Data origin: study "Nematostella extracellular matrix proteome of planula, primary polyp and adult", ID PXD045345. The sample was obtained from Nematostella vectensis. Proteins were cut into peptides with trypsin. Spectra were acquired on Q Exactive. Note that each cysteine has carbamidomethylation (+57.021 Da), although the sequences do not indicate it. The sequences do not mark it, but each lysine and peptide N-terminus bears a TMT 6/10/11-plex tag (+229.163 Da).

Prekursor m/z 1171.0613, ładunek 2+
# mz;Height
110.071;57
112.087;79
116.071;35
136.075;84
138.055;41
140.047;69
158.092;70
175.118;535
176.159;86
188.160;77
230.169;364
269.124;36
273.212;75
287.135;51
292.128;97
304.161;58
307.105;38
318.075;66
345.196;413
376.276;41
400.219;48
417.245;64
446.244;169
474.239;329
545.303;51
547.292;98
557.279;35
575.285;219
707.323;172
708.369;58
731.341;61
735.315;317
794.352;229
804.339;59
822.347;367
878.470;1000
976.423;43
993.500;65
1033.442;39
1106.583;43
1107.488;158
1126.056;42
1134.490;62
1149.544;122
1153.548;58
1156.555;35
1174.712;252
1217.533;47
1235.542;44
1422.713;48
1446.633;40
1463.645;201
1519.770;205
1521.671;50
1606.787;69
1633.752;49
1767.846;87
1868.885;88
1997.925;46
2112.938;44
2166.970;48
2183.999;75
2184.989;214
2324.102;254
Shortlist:
1. DETCSPGGTTIDGIYQLER 99%
Mods: only the fixed ones | Theoretical neutral mass: 2340.1106 Da | Precursor mass error: -1.1 ppm | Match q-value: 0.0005 | Measured neutral mass: 2340.108 Da | Order taken from the database: G13-I14
Ions assigned:
878.47 → y7
175.12 → y1
345.20 → b1
822.35 → b5
230.17 → intact tag
474.24 → b2
735.32 → b4
794.35 → a5
575.29 → b3
1519.77 → y14
1463.65 → b12
707.32 → a4
446.24 → a2
547.29 → a3
292.13 → int(YQ)
136.08 → imm Y
112.09 → imm R-NH3
158.09 → y1-NH3
993.50 → y8
417.25 → y3
1134.49 → b9
804.34 → b5-H2O
304.16 → y2
708.37 → y5
287.14 → y2-NH3
545.30 → y4
1633.75 → b14
400.22 → y3-NH3
1422.71 → y13
1217.53 → b10-H2O
1235.54 → b10
1106.58 → y9
976.42 → b7
1033.44 → b8
557.28 → b3-H2O